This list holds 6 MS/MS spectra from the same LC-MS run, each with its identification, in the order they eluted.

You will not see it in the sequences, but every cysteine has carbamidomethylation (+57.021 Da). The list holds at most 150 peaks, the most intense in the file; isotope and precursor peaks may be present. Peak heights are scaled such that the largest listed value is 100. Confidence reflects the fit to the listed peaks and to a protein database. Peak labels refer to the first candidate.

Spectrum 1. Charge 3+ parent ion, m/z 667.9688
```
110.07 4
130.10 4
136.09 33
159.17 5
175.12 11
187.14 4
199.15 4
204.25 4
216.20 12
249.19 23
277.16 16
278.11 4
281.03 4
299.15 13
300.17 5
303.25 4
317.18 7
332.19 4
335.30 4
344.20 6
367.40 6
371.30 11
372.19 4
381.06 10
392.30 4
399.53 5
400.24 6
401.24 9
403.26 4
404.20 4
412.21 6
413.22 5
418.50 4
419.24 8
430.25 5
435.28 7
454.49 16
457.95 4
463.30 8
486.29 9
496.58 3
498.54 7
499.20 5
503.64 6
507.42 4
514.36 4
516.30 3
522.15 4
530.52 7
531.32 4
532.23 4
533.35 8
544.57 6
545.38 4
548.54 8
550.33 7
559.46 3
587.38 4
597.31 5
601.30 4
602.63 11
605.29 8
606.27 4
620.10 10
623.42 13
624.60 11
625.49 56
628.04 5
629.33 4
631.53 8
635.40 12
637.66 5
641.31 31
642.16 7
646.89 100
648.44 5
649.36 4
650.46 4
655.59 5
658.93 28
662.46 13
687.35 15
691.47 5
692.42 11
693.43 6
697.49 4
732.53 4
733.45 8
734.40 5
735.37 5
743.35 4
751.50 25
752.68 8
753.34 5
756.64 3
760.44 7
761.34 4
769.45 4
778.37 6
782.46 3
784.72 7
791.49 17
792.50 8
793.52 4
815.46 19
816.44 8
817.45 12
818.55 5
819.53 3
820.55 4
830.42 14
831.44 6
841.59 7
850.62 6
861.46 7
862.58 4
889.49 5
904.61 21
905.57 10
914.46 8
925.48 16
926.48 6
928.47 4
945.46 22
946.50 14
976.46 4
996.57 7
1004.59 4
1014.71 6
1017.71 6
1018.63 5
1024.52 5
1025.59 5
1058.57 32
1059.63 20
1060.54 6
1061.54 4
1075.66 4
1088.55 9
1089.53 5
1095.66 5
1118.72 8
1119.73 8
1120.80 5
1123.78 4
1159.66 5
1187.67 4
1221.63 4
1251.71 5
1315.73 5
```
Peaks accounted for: y1 +R 175.12, y4 +DIM(ox) 550.33, y5 +H 687.35, y6 +Q 815.46, b5 620.10, b6 +A 691.47, b7 +S 778.37, b8 +M(ox) 925.48, b9 +Y 1088.55, b10 +V 1187.67, b11 +Q 1315.73, y4-NH3 533.35, b8-H2O++ 454.49, immonium H 110.07, immonium Y 136.09, y6 isotope 816.44, b8 isotope 926.48, b9 isotope 1089.53
Peptide call: YRDANASM(ox)YVQHDIM(ox)R - 99%
Elemental formula: C83H128N26O28S2; Error: +0.6 ppm; Bonds covered: 9 of 15; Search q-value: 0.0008; From protein: Uncharacterized protein (TGME49_266630, A0A125YLZ6); Taxon: Toxoplasma gondii; Stretches of unproven order: Y1-N5, D13-M15

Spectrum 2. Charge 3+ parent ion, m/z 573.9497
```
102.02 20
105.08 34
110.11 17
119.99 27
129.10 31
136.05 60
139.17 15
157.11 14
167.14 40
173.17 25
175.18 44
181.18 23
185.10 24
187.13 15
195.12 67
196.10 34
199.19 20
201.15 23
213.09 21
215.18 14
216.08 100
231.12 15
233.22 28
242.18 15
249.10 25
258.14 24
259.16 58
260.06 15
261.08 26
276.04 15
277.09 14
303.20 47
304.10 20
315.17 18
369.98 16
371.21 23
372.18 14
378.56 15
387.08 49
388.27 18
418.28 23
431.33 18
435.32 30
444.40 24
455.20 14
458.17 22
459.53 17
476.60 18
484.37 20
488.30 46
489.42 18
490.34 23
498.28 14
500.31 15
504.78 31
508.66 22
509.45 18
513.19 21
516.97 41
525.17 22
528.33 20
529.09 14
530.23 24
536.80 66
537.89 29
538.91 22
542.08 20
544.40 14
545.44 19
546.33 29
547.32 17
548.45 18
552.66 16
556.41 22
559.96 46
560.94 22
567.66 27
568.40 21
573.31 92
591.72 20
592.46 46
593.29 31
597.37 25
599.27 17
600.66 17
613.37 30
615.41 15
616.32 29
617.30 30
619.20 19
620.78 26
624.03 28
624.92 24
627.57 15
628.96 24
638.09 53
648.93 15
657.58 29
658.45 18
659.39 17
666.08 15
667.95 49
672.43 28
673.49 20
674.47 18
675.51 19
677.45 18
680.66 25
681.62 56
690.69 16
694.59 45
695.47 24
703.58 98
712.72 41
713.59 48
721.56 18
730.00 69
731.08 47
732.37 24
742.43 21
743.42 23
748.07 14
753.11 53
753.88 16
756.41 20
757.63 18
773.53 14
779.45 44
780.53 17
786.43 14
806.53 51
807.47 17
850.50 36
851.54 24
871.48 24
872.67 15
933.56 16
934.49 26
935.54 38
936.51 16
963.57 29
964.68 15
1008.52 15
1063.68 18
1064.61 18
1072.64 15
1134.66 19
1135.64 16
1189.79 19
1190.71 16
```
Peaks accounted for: y1 +R 175.18, y2 +Q 303.20, y3 +D 418.28, y4 +K 546.33, y5 +E 675.51, y6 +M 806.53, y7 +Q 934.49, y9 +AE 1134.66, y11++ +SL 667.95, y12++ +A 703.58, y13++ +V 753.11, b2 +SQ 216.08, b3 +V 315.17, b8 786.43, b14++ 773.53, y6 isotope 807.47, y9 isotope 1135.64
Peptide call: SQVASLAEQMEKDQR - 99%
Elemental formula: C69H118N22O27S; Error: +0.9 ppm; Bonds covered: 11 of 14; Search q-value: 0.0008; From protein: Uncharacterized protein (TGME49_244470, S8GFE9); Taxon: Toxoplasma gondii; Stretches of unproven order: S1-Q2, S5-L6, A7-E8

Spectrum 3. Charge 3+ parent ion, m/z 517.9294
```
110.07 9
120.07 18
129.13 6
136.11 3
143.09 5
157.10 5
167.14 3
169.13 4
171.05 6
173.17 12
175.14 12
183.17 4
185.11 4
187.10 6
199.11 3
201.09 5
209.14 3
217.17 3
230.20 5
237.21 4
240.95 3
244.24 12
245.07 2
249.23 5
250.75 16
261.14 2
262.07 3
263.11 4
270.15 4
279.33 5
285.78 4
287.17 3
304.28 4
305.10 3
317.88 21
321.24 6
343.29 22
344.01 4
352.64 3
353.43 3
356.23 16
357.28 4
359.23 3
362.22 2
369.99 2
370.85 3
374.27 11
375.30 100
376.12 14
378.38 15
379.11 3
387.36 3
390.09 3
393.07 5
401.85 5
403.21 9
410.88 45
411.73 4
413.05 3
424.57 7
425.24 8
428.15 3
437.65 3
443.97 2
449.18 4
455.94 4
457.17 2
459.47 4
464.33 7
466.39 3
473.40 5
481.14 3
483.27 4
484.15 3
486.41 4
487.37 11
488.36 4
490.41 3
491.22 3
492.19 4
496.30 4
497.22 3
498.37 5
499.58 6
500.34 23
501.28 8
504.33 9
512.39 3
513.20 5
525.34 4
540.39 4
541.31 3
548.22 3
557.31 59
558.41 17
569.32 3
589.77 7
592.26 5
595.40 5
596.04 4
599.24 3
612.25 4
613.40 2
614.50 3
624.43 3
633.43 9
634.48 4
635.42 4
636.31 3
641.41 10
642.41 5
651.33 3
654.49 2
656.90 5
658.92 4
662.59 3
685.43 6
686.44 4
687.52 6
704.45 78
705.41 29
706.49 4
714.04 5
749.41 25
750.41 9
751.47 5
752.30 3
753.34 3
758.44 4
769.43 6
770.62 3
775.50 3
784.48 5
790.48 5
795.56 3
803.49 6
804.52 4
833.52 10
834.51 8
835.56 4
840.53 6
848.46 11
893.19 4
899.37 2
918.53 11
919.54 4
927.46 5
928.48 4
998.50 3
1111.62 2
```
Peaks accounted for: y1 +R 175.14, y2 +E 304.28, y3 +V 403.21, y4 +P 500.34, y5 +G 557.31, y6 +F 704.45, y7 +V 803.49, y8 +D 918.53, b2 +HV 237.21, b3 +H 374.27, b4 +L 487.37, b4++ 244.24, b5++ +M(ox) 317.88, b6 +D 749.41, b6++ 375.30, b7 +V 848.46, b3-H2O 356.23, y4++ or b6+++ 250.75, immonium F 120.07, b3-H2O isotope 357.28, b4 isotope 488.36, y4 isotope 501.28, y5 isotope 558.41, y6 isotope 705.41, b6 isotope 750.41, y7 isotope 804.52, y8 isotope 919.54
Peptide call: HVHLM(ox)DVFGPVER - 99%
Elemental formula: C69H106N20O19S; Error: -0.0 ppm; Bonds covered: 11 of 12; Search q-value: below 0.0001; From protein: Bax inhibitor 1, related protein (TGME49_255895, S8F3E8); Taxon: Toxoplasma gondii; Stretches of unproven order: H1-V2

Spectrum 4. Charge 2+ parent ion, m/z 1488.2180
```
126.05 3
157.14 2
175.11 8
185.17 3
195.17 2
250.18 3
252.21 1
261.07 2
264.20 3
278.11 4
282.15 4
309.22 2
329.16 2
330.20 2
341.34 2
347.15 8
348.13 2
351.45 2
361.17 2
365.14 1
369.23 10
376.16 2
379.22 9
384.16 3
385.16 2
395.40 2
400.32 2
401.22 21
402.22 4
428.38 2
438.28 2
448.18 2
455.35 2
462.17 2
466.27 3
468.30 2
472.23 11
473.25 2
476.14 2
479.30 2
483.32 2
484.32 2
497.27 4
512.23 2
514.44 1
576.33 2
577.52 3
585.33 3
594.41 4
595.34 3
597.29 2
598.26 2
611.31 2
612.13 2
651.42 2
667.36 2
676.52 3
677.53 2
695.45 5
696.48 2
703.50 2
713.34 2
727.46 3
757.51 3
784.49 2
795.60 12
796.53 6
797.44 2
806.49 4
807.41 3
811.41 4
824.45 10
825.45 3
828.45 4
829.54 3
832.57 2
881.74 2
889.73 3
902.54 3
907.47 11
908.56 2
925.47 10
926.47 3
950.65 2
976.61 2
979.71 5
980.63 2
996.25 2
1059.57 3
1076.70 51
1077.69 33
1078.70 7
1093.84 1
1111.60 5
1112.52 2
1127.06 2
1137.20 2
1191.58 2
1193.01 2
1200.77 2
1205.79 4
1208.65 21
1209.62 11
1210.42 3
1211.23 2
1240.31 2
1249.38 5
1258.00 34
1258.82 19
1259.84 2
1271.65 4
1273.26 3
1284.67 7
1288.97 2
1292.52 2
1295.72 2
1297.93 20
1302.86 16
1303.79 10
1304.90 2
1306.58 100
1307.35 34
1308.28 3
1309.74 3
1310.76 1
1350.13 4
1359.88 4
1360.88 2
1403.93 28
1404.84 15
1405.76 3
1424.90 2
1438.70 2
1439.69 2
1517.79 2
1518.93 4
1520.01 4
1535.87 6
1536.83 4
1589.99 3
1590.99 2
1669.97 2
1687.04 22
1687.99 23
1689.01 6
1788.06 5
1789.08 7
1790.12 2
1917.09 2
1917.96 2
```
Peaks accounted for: y1 +R 175.11, y3 +PE 401.22, y4 +A 472.23, y5 +L 585.33, y7 +PL 795.60, y9 +PS 979.71, y10 +P 1076.70, y11 +E 1205.79, y12 +P 1302.86, y13 +T 1403.93, y14 +D 1518.93, y15 +A 1589.99, y16 +P 1687.04, y17 +T 1788.06, y24++ 1258.00, y25++ +P 1306.58, b2 +NY 278.11, b4 +SP 462.17, b10 1059.57, b2-NH3 261.07, b3-H2O 347.15, b12-H2O 1271.65, a2 250.18, y3 isotope 402.22, y4 isotope 473.25, y7 isotope 796.53, y9 isotope 980.63, y10 isotope 1077.69, y12 isotope 1303.79, y13 isotope 1404.84, y14 isotope 1520.01, y15 isotope 1590.99, y16 isotope 1687.99
Peptide call: NYSPPPSSQTETPADTPEPPSPLLAPER - 99%
Elemental formula: C130H199N33O47; Error: +0.6 ppm; Bonds covered: 18 of 27; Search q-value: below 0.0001; From protein: Uncharacterized protein (TGME49_227000, S8F125); Taxon: Toxoplasma gondii; Stretches of unproven order: N1-Y2, P5-T10, P20-S21, P22-L23, P26-E27

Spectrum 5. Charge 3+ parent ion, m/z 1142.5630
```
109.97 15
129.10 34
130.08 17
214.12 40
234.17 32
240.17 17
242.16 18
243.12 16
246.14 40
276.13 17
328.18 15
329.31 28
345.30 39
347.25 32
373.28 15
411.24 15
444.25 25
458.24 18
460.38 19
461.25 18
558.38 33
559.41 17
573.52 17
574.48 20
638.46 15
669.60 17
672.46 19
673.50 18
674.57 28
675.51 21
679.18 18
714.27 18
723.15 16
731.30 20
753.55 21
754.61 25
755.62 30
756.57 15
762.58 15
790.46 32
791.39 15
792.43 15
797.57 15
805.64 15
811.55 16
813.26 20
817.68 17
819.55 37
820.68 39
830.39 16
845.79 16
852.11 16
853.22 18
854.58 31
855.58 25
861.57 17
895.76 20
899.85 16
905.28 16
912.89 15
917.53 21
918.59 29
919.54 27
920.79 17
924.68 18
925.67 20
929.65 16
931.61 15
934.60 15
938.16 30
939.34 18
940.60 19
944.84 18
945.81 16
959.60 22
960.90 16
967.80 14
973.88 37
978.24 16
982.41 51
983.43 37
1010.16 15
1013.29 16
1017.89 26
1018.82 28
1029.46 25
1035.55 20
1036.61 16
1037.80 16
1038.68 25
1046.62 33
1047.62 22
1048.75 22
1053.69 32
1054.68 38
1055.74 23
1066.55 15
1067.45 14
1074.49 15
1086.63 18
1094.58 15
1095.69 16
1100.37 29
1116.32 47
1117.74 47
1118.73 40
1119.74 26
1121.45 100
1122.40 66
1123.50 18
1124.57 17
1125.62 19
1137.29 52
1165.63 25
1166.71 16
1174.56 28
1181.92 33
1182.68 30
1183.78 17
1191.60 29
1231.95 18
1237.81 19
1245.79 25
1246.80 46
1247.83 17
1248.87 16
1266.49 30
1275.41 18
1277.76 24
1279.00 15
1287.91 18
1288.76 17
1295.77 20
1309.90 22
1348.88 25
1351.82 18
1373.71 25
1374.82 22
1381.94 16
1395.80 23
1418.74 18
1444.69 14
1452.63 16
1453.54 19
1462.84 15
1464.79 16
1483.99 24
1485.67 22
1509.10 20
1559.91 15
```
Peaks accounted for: y2 +AR 246.14, y3 +V 345.30, y5 +NV 558.38, y6 +N 672.46, y7 +M(ox) 819.55, y8 +V 918.59, y9 +Q 1046.62, y10 +A 1117.74, y12 +QQ 1373.71, y16++ 917.53, y19++ +ALN 1066.55, b2 +QL 242.16, b3 +S 329.31, b10 1165.63, b16++ 934.60, b9-NH3 1035.55, a2 214.12, y11 or b22-H2O++ 1245.79, b9-NH3 isotope 1036.61, y9 isotope 1047.62, y10 isotope 1118.73, b10 isotope 1166.71, y12 isotope 1374.82
Peptide call: QLSVEM(ox)NPHLEALNQFNAQQAQVM(ox)NNVVAR - 99%
Elemental formula: C144H233N45O48S2; Error: +1.6 ppm; Bonds covered: 15 of 29; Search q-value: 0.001; From protein: Alveolin domain containing intermediate filament IMC7 (IMC7, S8GJM7); Taxon: Toxoplasma gondii; Stretches of unproven order: Q1-L2, V4-L10, A12-N14, Q15-F16, N17-A18, N26-V27, A29-R30

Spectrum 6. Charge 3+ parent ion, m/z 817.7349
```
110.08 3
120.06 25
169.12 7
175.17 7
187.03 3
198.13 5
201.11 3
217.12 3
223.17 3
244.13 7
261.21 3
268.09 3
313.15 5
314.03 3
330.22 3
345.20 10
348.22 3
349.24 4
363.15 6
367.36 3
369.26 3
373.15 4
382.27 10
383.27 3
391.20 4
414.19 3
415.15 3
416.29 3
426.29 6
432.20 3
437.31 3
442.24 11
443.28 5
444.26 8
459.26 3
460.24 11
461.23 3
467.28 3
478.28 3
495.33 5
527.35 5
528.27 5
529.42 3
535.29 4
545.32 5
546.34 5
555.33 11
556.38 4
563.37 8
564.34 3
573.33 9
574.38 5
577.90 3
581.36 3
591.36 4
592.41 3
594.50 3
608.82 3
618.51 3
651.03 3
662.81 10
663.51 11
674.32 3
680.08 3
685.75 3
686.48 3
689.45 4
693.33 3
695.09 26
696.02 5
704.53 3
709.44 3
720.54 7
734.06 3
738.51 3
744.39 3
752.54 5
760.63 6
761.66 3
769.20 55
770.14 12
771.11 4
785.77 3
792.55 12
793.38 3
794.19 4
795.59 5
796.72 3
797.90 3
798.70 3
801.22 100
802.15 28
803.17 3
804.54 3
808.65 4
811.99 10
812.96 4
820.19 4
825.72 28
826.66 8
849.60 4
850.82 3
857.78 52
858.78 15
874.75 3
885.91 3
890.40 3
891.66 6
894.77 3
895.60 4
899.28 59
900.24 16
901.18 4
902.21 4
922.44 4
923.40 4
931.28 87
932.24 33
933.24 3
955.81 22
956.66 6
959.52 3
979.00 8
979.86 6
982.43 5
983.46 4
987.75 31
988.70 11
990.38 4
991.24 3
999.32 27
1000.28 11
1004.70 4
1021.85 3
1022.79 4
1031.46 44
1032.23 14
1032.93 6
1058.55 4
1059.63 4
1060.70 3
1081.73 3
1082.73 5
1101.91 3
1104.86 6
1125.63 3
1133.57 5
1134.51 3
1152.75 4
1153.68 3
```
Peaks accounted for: y1 +R 175.17, y12++ 695.09, y14++ +PD 801.22, y15++ +L 857.78, y17++ +LF 987.75, y18++ +S 1031.46, b2 +EG 187.03, b3 +G 244.13, b4 +F 391.20, b5 +S 478.28, b5-H2O 460.24, y4-H2O or b6-H2O 573.33, y16++ or b18++ 931.28, prec-H2O+++ 811.99, immonium H 110.08, immonium F 120.06, b5-H2O isotope 461.23
Peptide call: EGGFSLFLPDTVNAAM(ox)GHPYRR - 99%
Elemental formula: C109H163N31O32S; Error: +1.1 ppm; Bonds covered: 8 of 21; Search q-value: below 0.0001; From protein: Uncharacterized protein (TGME49_250820, A0A125YIE5); Taxon: Toxoplasma gondii; Stretches of unproven order: E1-G2, L6-F7, P9-D10, T11-R21

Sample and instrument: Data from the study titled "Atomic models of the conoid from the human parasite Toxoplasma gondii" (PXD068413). Species: Toxoplasma gondii. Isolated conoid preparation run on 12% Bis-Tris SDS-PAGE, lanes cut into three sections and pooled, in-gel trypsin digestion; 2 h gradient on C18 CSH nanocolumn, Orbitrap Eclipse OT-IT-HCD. The digesting enzyme was trypsin. Instrument = Orbitrap Eclipse. Expect fragment mass errors of up to 0.5 m/z.